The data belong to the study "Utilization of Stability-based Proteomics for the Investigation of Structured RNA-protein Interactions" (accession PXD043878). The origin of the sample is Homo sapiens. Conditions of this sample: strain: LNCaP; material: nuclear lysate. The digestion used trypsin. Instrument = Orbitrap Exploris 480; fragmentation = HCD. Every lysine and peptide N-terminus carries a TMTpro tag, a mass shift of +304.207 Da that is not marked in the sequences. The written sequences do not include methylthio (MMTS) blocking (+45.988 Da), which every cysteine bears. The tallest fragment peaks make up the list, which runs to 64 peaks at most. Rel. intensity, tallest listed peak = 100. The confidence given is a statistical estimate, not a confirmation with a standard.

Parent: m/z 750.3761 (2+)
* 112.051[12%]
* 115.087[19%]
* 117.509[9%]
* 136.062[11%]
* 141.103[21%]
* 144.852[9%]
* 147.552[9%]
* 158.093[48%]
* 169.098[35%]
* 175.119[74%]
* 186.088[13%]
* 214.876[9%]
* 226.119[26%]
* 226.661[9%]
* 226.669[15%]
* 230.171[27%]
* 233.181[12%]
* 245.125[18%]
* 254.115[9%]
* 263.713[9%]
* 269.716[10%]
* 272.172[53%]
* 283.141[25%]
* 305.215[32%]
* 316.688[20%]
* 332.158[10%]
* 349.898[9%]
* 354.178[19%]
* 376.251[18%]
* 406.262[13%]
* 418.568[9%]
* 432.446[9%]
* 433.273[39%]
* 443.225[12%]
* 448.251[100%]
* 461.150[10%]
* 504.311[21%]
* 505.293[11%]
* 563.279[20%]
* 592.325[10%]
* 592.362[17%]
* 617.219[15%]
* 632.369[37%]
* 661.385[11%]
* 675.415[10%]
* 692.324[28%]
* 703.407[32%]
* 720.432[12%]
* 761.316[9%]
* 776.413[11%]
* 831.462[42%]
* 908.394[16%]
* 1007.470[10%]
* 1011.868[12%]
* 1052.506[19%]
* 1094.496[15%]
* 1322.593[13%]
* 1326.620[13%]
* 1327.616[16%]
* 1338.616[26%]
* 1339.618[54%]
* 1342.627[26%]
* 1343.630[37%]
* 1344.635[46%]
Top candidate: TSVSEEDVSSR
Chance of being right: 0.99
Could also be: n/a
Chemical formula: C54[13C]7H103N15[15N]2O26 | Calculated monoisotopic mass: 1498.7436 Da | Mass error: -3.9 ppm | Explained intensity: 32% | Bond coverage: 7 of 10 | Protein match: PRKC apoptosis WT1 regulator protein (PAWR, Q96IZ0) | Residues the ladder does not order: S4-E5, V8-S10
Labelled peaks: y1-NH3 158.093 | y1 175.119 | y2-NH3 245.125 | tag ion 305.215 | y3-NH3 332.158 | b1 406.262 | y4 448.251 | int(SEED) 461.150 | y5 563.279 | b3 592.362 | b4-H2O 661.385 | y6 692.324 | y8 908.394 | y9 1007.470 | b7 1052.506 | y10 1094.496